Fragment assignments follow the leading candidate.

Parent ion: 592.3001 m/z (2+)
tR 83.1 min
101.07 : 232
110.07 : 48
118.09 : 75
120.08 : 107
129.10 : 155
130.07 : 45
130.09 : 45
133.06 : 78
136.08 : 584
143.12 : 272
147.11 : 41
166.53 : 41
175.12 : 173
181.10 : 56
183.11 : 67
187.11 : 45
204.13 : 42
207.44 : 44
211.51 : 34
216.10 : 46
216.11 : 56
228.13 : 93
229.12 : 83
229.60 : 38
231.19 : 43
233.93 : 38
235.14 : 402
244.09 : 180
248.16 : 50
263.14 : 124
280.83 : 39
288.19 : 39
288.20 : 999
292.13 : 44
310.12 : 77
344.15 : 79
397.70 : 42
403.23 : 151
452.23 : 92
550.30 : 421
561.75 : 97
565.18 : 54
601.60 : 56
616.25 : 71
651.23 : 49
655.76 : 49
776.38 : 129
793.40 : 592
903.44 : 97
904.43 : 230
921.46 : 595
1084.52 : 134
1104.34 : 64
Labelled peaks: no assignments
Candidate sequences: no reliable match
Precursor neutral mass: 1182.586 Da

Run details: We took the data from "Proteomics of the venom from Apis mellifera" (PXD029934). Material from Apis mellifera was analysed. Conditions of this sample: material: crude venom. Proteins were subjected to digestion with trypsin. Which instrument? Q Exactive HF-X.